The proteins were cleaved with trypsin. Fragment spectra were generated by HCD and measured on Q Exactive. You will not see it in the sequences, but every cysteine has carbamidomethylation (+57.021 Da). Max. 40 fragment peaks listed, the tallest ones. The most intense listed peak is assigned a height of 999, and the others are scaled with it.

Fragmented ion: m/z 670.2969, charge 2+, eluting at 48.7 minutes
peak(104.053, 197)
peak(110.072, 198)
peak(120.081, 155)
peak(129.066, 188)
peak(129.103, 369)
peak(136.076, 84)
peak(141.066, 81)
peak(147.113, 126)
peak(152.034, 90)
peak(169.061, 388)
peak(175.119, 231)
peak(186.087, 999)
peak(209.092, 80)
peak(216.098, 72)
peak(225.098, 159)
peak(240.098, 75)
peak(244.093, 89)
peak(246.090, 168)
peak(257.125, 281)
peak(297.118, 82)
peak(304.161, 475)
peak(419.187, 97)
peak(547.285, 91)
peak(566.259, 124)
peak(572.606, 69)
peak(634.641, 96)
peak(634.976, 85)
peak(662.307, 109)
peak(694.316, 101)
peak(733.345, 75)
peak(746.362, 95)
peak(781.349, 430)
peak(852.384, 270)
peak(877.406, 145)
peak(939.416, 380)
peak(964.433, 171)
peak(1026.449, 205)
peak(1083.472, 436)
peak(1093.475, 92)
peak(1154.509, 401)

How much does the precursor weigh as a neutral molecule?
Neutral mass: 1338.579 Da; formula: (m/z − 1.00728) × 2.

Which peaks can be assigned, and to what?
175.12: y1+ +R, 304.16: y2+ +E, 419.19: y3+ +D, 566.26: y4+ +F, 694.32: y5+ +Q, 781.35: y6+ +S, 852.38: y7+ +A, 939.42: y8+ +S, 1026.45: y9+ +S, 1083.47: y10+ +G, 1154.51: y11+ +A, 186.09: b2+ +GQ, 257.13: b3+ +A, 169.06: b2-NH3+, 240.10: b3-NH3+, 297.12: b4-NH3+, 129.07: internal AG, 216.10: internal SQ, 120.08: immonium F

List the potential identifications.
* GQAGSSASQFDER - near certain